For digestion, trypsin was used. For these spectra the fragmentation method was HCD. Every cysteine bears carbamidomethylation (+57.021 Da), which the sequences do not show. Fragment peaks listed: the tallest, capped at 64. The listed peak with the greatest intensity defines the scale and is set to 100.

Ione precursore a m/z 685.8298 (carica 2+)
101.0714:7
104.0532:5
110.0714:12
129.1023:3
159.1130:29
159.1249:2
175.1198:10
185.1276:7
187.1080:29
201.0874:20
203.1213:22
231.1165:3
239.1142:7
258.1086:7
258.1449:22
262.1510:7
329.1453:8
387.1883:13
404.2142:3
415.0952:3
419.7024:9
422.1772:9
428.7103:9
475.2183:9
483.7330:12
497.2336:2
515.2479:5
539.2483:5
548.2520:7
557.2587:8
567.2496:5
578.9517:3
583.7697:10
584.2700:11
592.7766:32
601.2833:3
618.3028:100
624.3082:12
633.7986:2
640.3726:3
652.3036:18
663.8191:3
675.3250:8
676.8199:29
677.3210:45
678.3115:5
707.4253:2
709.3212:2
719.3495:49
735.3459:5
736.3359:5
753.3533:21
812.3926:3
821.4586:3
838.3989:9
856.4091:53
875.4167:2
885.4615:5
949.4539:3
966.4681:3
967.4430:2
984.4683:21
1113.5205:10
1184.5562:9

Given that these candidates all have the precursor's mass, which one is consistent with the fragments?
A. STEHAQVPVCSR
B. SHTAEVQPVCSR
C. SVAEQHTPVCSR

C
For the b and y ions, the match counts are 5 for A, 5 for B and 18 for C.

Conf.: almost certain
Marked peaks:
mz,ion
101.07,imm. Q
110.07,imm. H
159.11,a2
175.12,y1
187.11,b2
201.09,AE internal
239.11,HT internal
258.11,EQ internal
258.14,b3
262.15,y2
329.15,AEQ internal
387.19,b4
419.70,y7-H2O 2+
422.18,y3
428.71,y7 2+
483.73,y8-H2O 2+
497.23,b5-H2O
515.25,b5
548.25,y9-H2O 2+
557.26,y9 2+
583.77,y10-H2O 2+
584.27,y10-NH3 2+
592.78,y10 2+
601.28,y5-NH3
618.30,y5
624.31,a6
633.80,y11-NH3 2+
652.30,b6
676.82,precursor-H2O 2+
677.32,precursor-NH3 2+
719.35,y6
735.35,b7-H2O
753.35,b7
838.40,y7-H2O
856.41,y7
966.47,y8-H2O
967.44,y8-NH3
984.47,y8
1113.52,y9
1184.56,y10